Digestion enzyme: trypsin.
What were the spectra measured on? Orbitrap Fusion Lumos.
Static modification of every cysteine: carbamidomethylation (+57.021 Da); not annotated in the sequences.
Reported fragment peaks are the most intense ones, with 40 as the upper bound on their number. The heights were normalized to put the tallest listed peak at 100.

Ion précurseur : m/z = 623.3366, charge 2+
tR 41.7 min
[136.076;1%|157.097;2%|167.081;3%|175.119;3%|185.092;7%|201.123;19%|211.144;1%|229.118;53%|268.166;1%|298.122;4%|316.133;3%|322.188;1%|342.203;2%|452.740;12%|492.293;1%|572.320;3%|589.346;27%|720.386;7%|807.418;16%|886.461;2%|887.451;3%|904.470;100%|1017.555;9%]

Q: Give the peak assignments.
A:
157.097: PS-CO internal
167.081: PS-H2O internal
175.119: y1
185.092: PS internal
201.123: a2
211.144: IP internal
229.118: b2
268.166: PGI internal
298.122: PSM-H2O internal
316.133: PSM internal
322.188: y2
342.203: b3
452.740: y8++
492.293: y4
572.320: y5-NH3
589.346: y5
720.386: y6
807.418: y7
886.461: y8-H2O
887.451: y8-NH3
904.470: y8
1017.555: y9

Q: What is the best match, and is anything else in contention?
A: VEIPSMPGIFR
Match confidence: 0.99

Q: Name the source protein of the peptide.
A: Delta-aminolevulinic acid dehydratase (Fjoh_0957, A5FLC6), residues 44 to 54.